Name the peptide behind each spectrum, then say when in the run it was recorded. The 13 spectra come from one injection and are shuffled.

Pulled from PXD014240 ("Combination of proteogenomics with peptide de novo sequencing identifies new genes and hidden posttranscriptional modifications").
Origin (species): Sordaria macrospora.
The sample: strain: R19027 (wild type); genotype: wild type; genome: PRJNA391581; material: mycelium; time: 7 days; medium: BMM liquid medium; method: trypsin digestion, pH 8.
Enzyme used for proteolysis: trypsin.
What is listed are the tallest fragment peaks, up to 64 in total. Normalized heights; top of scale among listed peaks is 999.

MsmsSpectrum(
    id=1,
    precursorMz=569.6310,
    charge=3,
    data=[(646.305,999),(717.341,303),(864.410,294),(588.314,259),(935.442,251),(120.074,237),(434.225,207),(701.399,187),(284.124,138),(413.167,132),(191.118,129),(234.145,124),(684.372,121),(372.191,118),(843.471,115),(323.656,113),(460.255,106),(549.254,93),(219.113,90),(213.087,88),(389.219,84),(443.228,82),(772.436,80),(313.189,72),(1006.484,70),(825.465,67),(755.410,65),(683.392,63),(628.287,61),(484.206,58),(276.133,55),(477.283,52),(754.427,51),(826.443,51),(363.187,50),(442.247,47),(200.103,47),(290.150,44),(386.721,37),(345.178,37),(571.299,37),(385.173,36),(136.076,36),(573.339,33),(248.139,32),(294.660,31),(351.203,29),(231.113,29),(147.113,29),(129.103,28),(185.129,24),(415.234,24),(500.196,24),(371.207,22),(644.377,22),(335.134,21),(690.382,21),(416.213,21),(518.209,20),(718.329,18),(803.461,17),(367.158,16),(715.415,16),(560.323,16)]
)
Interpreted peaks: y1 +K = 147.11 | y2 +S = 234.15 | y3 +E = 363.19 | y4 +A = 434.23 | y5 +D = 549.25 | y6 +P = 646.31 | y6^2 = 323.66 | y7 +A = 717.34 | y8 +F = 864.41 | y9 +A = 935.44 | y10 +A = 1006.48 | b2 +QF = 276.13 | b3 +L = 389.22 | b4 +A = 460.26 | b5 +Q = 588.31 | b6 +L = 701.40 | b7 +A = 772.44 | b8 +A = 843.47 | y1-18 = 129.10 | y3-18 = 345.18 | y4-18 = 416.21 | y6-18 = 628.29 | b3-18 = 371.21 | b3-17 = 372.19 | b4-18 = 442.25 | b4-17 = 443.23 | b6-18 = 683.39 | b6-17 = 684.37 | b7-18 = 754.43 | b7-17 = 755.41 | b8-18 = 825.47 | b8-17 = 826.44 | a2 = 248.14 | a5 = 560.32 | internal-LA = 185.13 | internal-AF-28 = 191.12 | internal-AQ = 200.10 | internal-PD = 213.09 | internal-AF = 219.11 | internal-APD = 284.12 | internal-AAF = 290.15 | internal-LAQ = 313.19 | internal-PDAE = 413.17 | internal-PDAES = 500.20
Possible peptides: {"QFLAQLAAFAPDAESK": "secure"}
Retention time: 76.7 min

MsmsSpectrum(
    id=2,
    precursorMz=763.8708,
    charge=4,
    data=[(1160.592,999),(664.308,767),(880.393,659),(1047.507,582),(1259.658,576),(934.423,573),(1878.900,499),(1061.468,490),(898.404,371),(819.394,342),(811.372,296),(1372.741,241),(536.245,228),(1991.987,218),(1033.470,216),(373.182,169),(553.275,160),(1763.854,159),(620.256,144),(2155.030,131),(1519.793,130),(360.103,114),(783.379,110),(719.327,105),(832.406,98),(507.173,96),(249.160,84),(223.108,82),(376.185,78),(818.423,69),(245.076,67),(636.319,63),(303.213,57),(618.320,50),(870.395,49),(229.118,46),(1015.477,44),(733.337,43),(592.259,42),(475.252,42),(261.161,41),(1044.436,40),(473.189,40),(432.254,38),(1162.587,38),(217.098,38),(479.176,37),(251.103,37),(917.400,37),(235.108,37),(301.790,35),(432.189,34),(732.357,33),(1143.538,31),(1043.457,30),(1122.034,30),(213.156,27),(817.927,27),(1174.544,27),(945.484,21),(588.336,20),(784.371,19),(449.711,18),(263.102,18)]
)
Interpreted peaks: y2 +KR = 303.21 | y3 +E = 432.25 | y5 +GE = 618.32 | y6 +N = 732.36 | y7 +S = 819.39 | y8 +D = 934.42 | y9 +I = 1047.51 | y10 +L = 1160.59 | y11 +V = 1259.66 | y12 +L = 1372.74 | y13 +F = 1519.79 | y14^2 +D = 817.93 | y15 +E = 1763.85 | y16 +D = 1878.90 | y17 +I = 1991.99 | y18 +Y = 2155.03 | b3 +RTD = 373.18 | b4 +Y = 536.25 | b5 +Q = 664.31 | b6 +F = 811.37 | b7 +S = 898.40 | b7^2 = 449.71 | b8 +Y = 1061.47 | b9 +I = 1174.54 | y8-17 = 917.40 | b7-18 = 880.39 | b8-18 = 1043.46 | b8-17 = 1044.44 | a6 = 783.38 | a8 = 1033.47 | internal-FS-18 = 217.10 | internal-SY-28 = 223.11 | internal-ID = 229.12 | internal-FS = 235.11 | internal-DE = 245.08 | internal-SY = 251.10 | internal-FL = 261.16 | internal-DF = 263.10 | internal-DED = 360.10 | internal-DFL = 376.19 | internal-IDED = 473.19 | internal-DFLV = 475.25 | internal-DEDF = 507.17
Possible peptides: {"RTDYQFSYIDEDFLVLIDSNGEEKR": "secure"}
Retention time: 84.9 min

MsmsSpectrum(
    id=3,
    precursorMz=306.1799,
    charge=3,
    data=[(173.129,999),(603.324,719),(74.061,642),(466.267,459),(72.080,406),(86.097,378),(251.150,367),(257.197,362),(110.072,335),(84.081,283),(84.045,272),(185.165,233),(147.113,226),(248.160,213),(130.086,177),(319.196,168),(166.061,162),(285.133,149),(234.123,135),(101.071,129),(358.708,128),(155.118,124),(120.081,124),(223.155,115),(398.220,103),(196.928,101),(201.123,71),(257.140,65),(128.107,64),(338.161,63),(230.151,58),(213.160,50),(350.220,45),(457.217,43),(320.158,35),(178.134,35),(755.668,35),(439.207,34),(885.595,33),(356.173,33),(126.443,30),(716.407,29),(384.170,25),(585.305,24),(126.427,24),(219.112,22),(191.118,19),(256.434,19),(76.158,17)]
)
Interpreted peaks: y1 +K = 147.11 | y1^2 = 74.06 | y2 +T = 248.16 | y3 +A = 319.20 | y4 +F = 466.27 | y5 +H = 603.32 | y6 +L = 716.41 | y6^2 = 358.71 | b2 +TV = 201.12 | y1-17 = 130.09 | y2-18 = 230.15 | a2 = 173.13 | internal-VL-28 = 185.17 | internal-FA-28 = 191.12 | internal-VL = 213.16 | internal-FA = 219.11 | internal-LH-28 = 223.16 | internal-LH = 251.15 | internal-HF-28 = 257.14 | internal-HF = 285.13 | internal-FAT = 320.16 | internal-VLH = 350.22 | internal-HFA = 356.17 | internal-LHF = 398.22 | internal-HFAT = 457.22 | imm V = 72.08 | imm K-17 = 84.08 | imm L/I = 86.10 | imm H = 110.07 | imm F = 120.08
Possible peptides: {"TVLHFATK": "secure"}
Retention time: 16.4 min

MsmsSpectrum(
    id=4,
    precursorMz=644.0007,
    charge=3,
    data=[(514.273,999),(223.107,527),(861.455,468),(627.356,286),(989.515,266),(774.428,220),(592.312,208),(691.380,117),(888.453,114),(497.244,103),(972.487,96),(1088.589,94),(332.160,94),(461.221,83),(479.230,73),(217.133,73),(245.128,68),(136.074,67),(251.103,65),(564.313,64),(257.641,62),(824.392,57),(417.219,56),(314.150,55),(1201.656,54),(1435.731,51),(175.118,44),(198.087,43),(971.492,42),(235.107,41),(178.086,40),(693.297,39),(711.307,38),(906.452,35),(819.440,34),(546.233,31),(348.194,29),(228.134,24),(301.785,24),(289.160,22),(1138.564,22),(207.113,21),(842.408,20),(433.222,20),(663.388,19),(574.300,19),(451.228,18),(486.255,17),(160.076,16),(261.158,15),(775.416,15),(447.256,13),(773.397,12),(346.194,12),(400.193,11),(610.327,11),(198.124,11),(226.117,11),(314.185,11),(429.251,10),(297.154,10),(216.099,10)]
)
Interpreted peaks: y1 +R = 175.12 | y2 +N = 289.16 | y3 +Q = 417.22 | y4 +P = 514.27 | y4^2 = 257.64 | y5 +L = 627.36 | y5^2 = 314.19 | y6 +F = 774.43 | y7 +S = 861.46 | y8 +Q = 989.52 | y9 +V = 1088.59 | y10 +L = 1201.66 | b2 +SY = 251.10 | b7 = 842.41 | y3-17 = 400.19 | y4-17 = 497.24 | y5-17 = 610.33 | y8-18 = 971.49 | y8-17 = 972.49 | y8-18^2 = 486.26 | b6-18 = 711.31 | b7-18 = 824.39 | b10-18 = 1138.56 | a2 = 223.11 | internal-QS-18 = 198.09 | internal-PQ-28 = 198.12 | internal-FS-28 = 207.11 | internal-QS = 216.10 | internal-PF-28 = 217.13 | internal-PQ = 226.12 | internal-VQ = 228.13 | internal-FS = 235.11 | internal-PF = 245.13 | internal-FL = 261.16 | internal-PFS-18 = 314.15 | internal-PFS = 332.16 | internal-SFL = 348.19 | internal-PFSF = 479.23 | internal-PFSFL = 592.31 | internal-PFSFLV = 691.38 | imm Y = 136.07
Possible peptides: {"SYPFSFLVQSFLPQNR": "secure"}
Retention time: 104.1 min

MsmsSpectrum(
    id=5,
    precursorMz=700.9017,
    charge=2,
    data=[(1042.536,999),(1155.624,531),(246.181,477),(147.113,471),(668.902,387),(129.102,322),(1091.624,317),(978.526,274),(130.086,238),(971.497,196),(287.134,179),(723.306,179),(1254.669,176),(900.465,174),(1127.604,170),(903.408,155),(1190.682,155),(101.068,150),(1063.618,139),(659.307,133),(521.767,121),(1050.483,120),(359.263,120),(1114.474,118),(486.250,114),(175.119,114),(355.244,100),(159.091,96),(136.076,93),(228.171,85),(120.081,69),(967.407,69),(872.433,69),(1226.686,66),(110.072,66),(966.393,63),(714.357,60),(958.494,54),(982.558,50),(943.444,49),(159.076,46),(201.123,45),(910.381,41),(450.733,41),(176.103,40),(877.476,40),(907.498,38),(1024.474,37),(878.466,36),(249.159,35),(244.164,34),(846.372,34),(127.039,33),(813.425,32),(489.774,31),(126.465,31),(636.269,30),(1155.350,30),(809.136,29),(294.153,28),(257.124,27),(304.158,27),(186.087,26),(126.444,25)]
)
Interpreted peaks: y1 +K = 147.11 | y2 +V = 246.18 | y3 +I = 359.26 | b3 +VVR = 355.24 | b6 +PM(ox)D = 714.36 | b8 +SV = 900.47 | b8^2 = 450.73 | b9 +A = 971.50 | b9^2 = 486.25 | b10 +A = 1042.54 | b10^2 = 521.77 | b11 +I = 1155.62 | b12 +V = 1254.67 | y1-18 = 129.10 | y1-17 = 130.09 | y2-18 = 228.17 | y10-64 = 982.56 | b9-64 = 907.50 | b11-64 = 1091.62 | b12-64 = 1190.68 | a12 = 1226.69 | parent-64^2 = 668.90
Possible peptides: {"VVRPM(ox)DSVAAIVK": "secure"}
Retention time: 32.8 min

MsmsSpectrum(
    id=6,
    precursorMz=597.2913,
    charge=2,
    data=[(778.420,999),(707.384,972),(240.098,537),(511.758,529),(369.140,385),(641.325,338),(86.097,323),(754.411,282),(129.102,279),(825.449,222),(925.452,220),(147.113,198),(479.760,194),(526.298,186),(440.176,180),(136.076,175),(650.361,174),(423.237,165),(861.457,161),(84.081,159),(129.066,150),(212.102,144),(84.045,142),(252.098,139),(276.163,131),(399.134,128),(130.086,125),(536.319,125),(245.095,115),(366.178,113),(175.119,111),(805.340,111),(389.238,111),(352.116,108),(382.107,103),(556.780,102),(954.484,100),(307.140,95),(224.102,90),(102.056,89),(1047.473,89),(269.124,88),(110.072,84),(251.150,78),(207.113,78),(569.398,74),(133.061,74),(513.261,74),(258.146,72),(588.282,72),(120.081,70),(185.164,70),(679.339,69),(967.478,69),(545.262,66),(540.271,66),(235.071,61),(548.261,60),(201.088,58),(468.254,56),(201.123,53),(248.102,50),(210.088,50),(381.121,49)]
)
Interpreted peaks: y1 +R = 175.12 | y2 +T = 276.16 | y3 +F = 423.24 | y4 +L = 536.32 | y5 +N = 650.36 | y6 +G = 707.38 | y7 +A = 778.42 | y8 +M(ox) = 925.45 | y9^2 +P = 511.76 | y10^2 +G = 540.27 | b3 +NGP = 269.12 | y8-64 = 861.46 | y9-64^2 = 479.76 | b3-17 = 252.10 | b4-17 = 399.13 | parent-18^2 = 588.28 | internal-AG = 129.07 | internal-PM(ox) = 245.10 | imm L/I = 86.10 | imm F = 120.08
Possible peptides: {"NGPM(ox)AGNLFTR": "secure"}
Retention time: 33.7 min

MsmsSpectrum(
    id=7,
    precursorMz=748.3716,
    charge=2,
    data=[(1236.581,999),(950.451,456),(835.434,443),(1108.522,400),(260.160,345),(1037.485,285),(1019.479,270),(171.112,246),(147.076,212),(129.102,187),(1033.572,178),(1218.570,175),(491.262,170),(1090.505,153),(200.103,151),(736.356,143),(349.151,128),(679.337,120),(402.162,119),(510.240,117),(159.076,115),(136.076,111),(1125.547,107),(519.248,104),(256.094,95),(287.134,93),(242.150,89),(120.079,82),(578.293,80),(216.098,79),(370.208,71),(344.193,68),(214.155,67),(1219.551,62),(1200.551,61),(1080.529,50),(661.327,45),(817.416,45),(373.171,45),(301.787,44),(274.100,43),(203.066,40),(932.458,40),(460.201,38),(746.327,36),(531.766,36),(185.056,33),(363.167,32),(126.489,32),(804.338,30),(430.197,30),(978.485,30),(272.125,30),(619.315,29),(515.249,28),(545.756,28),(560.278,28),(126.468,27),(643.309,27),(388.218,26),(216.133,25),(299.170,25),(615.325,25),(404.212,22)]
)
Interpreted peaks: y2 +GA = 147.08 | y3 +I = 260.16 | y4 +Q = 388.22 | b2 +KS = 216.13 | b3 +Q = 344.19 | b4 +F = 491.26 | b5 +S = 578.29 | b6 +T = 679.34 | b7 +G = 736.36 | b8 +V = 835.43 | b9 +D = 950.45 | b10 +S = 1037.49 | b10^2 = 519.25 | b11 +A = 1108.52 | b12 +Q = 1236.58 | y3-18 = 242.15 | y4-18 = 370.21 | y7-18 = 643.31 | b5-18 = 560.28 | b9-18 = 932.46 | b10-18 = 1019.48 | b10-18^2 = 510.24 | b11-18 = 1090.51 | b11-18^2 = 545.76 | b12-18 = 1218.57 | b12-17 = 1219.55 | a11 = 1080.53 | internal-TG = 159.08 | internal-IG = 171.11 | internal-DS-18 = 185.06 | internal-AQ = 200.10 | internal-DS = 203.07 | internal-SQ = 216.10 | internal-GVD = 272.13 | internal-SAQ = 287.13 | internal-QIG = 299.17 | internal-SQF = 363.17 | internal-TGVD = 373.17 | internal-DSAQ = 402.16 | imm F = 120.08
Possible peptides: {"KSQFSTGVDSAQIGA": "secure"}
Retention time: 35.3 min

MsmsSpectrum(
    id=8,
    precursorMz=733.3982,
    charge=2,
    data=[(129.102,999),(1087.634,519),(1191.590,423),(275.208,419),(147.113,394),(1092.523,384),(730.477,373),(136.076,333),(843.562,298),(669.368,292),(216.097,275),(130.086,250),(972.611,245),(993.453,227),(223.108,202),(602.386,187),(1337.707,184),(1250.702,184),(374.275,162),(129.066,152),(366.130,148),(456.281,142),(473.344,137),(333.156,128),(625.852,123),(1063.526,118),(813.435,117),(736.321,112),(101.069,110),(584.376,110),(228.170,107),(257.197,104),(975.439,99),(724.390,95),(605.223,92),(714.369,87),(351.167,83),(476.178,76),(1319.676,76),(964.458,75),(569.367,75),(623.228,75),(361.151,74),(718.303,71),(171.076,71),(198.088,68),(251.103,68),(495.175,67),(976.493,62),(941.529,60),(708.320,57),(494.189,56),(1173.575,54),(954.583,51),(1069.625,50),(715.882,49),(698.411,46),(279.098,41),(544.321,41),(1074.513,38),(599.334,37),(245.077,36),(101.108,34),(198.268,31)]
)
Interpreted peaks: y1 +K = 147.11 | y2 +K = 275.21 | y3 +V = 374.28 | y4 +V = 473.34 | y5 +E = 602.39 | y6 +K = 730.48 | y7 +I = 843.56 | y8 +E = 972.61 | y9 +D = 1087.63 | y9^2 = 544.32 | y10 +Y = 1250.70 | y10^2 = 625.85 | y11^2 +S = 669.37 | b2 +GA = 129.07 | b3 +S = 216.10 | b5 +YD = 494.19 | b6 +E = 623.23 | b7 +I = 736.32 | b9 +KE = 993.45 | b10 +V = 1092.52 | b11 +V = 1191.59 | b12 +K = 1319.68 | y1-18 = 129.10 | y1-17 = 130.09 | y2-18 = 257.20 | y5-18 = 584.38 | y9-18 = 1069.63 | b3-18 = 198.09 | b4-18 = 361.15 | b5-18 = 476.18 | b6-18 = 605.22 | b7-18 = 718.30 | b9-18 = 975.44 | b10-18 = 1074.51 | b11-18 = 1173.58 | a2 = 101.07 | a7 = 708.32 | parent-18^2 = 724.39 | internal-SY-28 = 223.11 | internal-VK = 228.17 | internal-DE = 245.08 | internal-SY = 251.10 | internal-YD = 279.10 | internal-SYD = 366.13 | internal-KEVV = 456.28 | internal-SYDE = 495.18 | imm K = 101.11 | imm Y = 136.08
Possible peptides: {"GASYDEIKEVVKK": "secure"}
Retention time: 24.6 min

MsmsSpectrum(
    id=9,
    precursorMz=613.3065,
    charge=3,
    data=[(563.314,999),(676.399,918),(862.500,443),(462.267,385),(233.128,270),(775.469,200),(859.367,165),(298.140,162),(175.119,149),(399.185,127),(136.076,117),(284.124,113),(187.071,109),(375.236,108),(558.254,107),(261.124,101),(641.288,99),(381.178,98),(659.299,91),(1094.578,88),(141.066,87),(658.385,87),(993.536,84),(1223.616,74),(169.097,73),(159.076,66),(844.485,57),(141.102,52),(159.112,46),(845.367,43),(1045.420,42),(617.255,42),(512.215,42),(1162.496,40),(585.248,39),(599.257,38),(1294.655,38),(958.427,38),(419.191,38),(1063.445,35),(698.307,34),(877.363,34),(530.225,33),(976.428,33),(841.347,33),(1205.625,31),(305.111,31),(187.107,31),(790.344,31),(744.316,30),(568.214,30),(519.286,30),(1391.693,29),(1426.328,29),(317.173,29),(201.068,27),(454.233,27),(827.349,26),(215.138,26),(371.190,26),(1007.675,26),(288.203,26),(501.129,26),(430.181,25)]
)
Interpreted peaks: y1 +R = 175.12 | y2 +I = 288.20 | y3 +S = 375.24 | y4 +S = 462.27 | y5 +T = 563.31 | y6 +L = 676.40 | y7 +V = 775.47 | y8 +S = 862.50 | y9 +M = 993.54 | y10 +T = 1094.58 | y11 +E = 1223.62 | y12 +A = 1294.66 | b2 +AD = 187.07 | b3 +P = 284.12 | b7 = 744.32 | b8 +T = 845.37 | b10 +MS = 1063.45 | b11 +V = 1162.50 | y6-18 = 658.39 | y8-18 = 844.49 | y11-18 = 1205.63 | b8-18 = 827.35 | b10-18 = 1045.42 | a2 = 159.08 | internal-PA-28 = 141.10 | internal-SV-28 = 159.11 | internal-PA = 169.10 | internal-SV = 187.11 | internal-LT = 215.14 | internal-PY-28 = 233.13 | internal-PY = 261.12 | internal-PAE = 298.14 | internal-PAET = 399.19 | internal-PAETM = 530.23 | internal-PYPAE = 558.25 | internal-PAETMS = 617.26 | internal-PYPAET = 659.30 | imm Y = 136.08
Possible peptides: {"ADPYPAETMSVLTSSIR": "secure"}
Retention time: 71.8 min

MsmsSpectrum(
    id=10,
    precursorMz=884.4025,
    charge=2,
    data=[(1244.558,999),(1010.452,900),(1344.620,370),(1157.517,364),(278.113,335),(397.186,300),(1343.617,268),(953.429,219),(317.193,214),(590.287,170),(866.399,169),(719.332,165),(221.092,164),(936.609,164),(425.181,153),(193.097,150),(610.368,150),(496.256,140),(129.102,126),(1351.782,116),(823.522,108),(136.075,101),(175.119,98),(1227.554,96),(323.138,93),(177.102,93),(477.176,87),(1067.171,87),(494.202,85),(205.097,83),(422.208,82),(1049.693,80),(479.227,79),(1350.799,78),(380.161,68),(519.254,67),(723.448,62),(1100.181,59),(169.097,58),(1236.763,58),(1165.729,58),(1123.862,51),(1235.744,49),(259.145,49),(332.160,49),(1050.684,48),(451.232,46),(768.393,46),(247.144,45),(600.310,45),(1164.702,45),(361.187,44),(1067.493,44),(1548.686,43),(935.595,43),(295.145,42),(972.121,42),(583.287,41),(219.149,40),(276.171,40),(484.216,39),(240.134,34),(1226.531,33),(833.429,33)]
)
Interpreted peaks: y1 +R = 175.12 | y3 +AA = 317.19 | y5 +SD = 519.25 | y6 +A = 590.29 | y7 +E = 719.33 | y8 +F = 866.40 | y9 +S = 953.43 | y10 +G = 1010.45 | y11 +F = 1157.52 | y12 +S = 1244.56 | y13 +V = 1343.62 | b2 +GY = 221.09 | b3 +G = 278.11 | b4 +F = 425.18 | y12-18 = 1226.53 | a2 = 193.10 | a4 = 397.19 | internal-GF-28 = 177.10 | internal-GF = 205.10 | internal-FV-28 = 219.15 | internal-FV = 247.14 | imm Y = 136.08 | y13 iso1 = 1344.62
Possible peptides: {"GYGFVSFGSFEASDAAR": "secure"}
Retention time: 70.1 min

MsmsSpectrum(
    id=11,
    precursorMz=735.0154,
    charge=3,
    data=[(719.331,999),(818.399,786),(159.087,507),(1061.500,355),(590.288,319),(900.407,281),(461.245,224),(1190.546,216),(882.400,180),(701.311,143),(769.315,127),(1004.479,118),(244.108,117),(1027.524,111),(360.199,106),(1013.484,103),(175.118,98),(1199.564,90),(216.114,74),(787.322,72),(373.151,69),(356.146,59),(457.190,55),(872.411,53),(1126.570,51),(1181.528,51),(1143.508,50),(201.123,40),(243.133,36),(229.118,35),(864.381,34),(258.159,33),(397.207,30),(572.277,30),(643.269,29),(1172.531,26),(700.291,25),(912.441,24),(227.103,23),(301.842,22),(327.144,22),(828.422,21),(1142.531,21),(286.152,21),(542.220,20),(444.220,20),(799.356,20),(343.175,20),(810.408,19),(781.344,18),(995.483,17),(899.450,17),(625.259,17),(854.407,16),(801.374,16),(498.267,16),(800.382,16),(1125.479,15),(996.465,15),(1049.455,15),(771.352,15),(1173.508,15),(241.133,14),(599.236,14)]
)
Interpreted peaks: y1 +R = 175.12 | y3 +GQ = 360.20 | y4 +T = 461.25 | y5 +E = 590.29 | y6 +E = 719.33 | y7 +V = 818.40 | y8 +W = 1004.48 | y9 +G = 1061.50 | y10 +E = 1190.55 | b4 = 457.19 | b5 +W = 643.27 | b6 +G = 700.29 | b7 +S = 787.32 | b8 +L = 900.41 | b9 +I = 1013.48 | b10 +E = 1142.53 | b11 +G = 1199.56 | y2-17 = 286.15 | y3-17 = 343.18 | y4-17 = 444.22 | y5-18 = 572.28 | y7-18 = 800.38 | y7-17 = 801.37 | y10-18 = 1172.53 | y10-17 = 1173.51 | b5-18 = 625.26 | b7-18 = 769.32 | b8-18 = 882.40 | b9-18 = 995.48 | a8 = 872.41 | internal-SL = 201.12 | internal-WG-28 = 216.11 | internal-PE = 227.10 | internal-VE = 229.12 | internal-IE = 243.13 | internal-WG = 244.11 | internal-PEE = 356.15 | internal-EWG = 373.15 | internal-PEEW = 542.22
Possible peptides: {"TPEEWGSLIEGWVEETGQR": "secure"}
Retention time: 95.9 min

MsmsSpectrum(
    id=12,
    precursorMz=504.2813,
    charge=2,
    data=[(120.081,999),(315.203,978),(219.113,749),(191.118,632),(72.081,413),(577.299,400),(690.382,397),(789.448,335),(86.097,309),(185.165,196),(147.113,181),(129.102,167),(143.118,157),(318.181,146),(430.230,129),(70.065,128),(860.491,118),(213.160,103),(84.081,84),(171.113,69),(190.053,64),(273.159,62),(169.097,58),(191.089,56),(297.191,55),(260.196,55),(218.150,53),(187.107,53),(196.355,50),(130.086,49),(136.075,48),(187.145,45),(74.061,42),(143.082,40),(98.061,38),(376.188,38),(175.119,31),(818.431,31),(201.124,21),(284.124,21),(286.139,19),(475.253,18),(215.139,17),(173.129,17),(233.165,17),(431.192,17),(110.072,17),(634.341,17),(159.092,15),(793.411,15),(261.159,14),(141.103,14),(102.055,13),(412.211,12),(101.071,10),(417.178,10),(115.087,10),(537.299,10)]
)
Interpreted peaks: y1 +K = 147.11 | y2 +A = 218.15 | y3 +P = 315.20 | y4 +D = 430.23 | y5 +F = 577.30 | y6 +I = 690.38 | y7 +V = 789.45 | y8 +A = 860.49 | b2 +FA = 219.11 | b3 +V = 318.18 | y1-18 = 129.10 | y1-17 = 130.09 | y2-17 = 201.12 | y3-18 = 297.19 | a2 = 191.12 | internal-PA-28 = 141.10 | internal-AV-28 = 143.12 | internal-PA = 169.10 | internal-AV = 171.11 | internal-VI-28 = 185.17 | internal-VI = 213.16 | internal-IF-28 = 233.17 | internal-IF = 261.16 | internal-DPA = 284.12 | internal-IFD = 376.19 | internal-FDPA = 431.19 | internal-VIFD = 475.25 | imm P = 70.07 | imm V = 72.08 | imm K-17 = 84.08 | imm L/I = 86.10 | imm F = 120.08
Possible peptides: {"FAVIFDPAK": "secure"}
Retention time: 58.1 min

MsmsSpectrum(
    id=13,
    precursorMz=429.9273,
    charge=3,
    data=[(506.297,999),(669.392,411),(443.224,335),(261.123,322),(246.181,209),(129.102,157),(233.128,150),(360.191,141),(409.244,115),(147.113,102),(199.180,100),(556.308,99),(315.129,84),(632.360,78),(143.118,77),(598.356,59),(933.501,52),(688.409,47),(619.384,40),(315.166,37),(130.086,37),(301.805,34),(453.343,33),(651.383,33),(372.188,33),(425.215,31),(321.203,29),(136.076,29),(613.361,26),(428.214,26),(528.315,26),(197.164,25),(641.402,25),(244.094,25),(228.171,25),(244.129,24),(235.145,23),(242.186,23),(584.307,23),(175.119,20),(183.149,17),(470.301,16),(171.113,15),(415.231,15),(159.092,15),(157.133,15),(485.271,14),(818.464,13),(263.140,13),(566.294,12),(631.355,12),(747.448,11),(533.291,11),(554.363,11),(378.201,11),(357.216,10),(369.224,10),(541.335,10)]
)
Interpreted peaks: y1 +K = 147.11 | y2 +V = 246.18 | y3 +Y = 409.24 | y4 +P = 506.30 | y5 +I = 619.38 | y9 = 933.50 | b4 = 470.30 | b5 +A = 541.34 | b6 +G = 598.36 | b7 +A = 669.39 | y1-18 = 129.10 | y1-17 = 130.09 | y2-18 = 228.17 | b7-18 = 651.38 | a2 = 199.18 | internal-PY-28 = 233.13 | internal-YV-28 = 235.15 | internal-LK = 242.19 | internal-DAG = 244.09 | internal-KD = 244.13 | internal-PY = 261.12 | internal-YV = 263.14 | internal-DAGA = 315.13 | internal-KDA = 315.17 | internal-PYV = 360.19 | internal-KDAG = 372.19 | imm Y = 136.08
Possible peptides: {"LLKDAGAIPYVK": "secure"}
Retention time: 38.4 min